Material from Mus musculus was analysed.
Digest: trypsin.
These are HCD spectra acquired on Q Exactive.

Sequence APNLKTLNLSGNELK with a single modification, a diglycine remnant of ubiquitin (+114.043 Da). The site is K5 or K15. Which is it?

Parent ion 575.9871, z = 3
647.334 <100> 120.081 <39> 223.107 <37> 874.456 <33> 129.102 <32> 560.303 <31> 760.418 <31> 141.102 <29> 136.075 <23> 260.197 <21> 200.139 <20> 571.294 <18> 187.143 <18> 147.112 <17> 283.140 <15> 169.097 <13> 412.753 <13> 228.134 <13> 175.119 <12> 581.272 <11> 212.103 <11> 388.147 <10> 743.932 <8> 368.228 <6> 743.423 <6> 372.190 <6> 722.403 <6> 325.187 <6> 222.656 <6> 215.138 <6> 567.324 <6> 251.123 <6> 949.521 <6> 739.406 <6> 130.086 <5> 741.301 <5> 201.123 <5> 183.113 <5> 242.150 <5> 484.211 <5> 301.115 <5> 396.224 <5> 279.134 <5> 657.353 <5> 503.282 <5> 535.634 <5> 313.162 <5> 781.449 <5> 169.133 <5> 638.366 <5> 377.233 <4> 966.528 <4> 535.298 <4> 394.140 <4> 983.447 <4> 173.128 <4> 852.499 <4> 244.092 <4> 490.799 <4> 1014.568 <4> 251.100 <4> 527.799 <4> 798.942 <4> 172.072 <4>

Modification site K5, peptide APNLK(+114.04)TLNLSGNELK. Take y5 at 560.303, y6 at 647.334 and y7 at 760.418: this evidence fits K5 and not K15.

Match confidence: 99%
Peaks accounted for: y1 147.112; y2 260.197; y4 503.282; y5 560.303; y6 647.334; y7 760.418; y8 874.456; y12++ 722.403; b2 169.097; b3 283.140; b4 396.224; b5 638.366; b6 739.406; b7 852.499; b8 966.528; y1-H2O 129.102; y1-NH3 130.086; y11-NH3++ 657.353; a2 141.102; a4 368.228; int(GN) 172.072; int(LS-CO) 173.128; int(LS-H2O) 183.113; int(TL-CO) 187.143; int(NL-CO) 200.139; int(LS) 201.123; int(PN) 212.103; int(TL) 215.138; int(NL) 228.134; int(NE) 244.092; int(GNE) 301.115; int(PNL) 325.187; int(NLSG) 372.190; int(SGNE) 388.147; int(PNLK(+114.04)) 567.324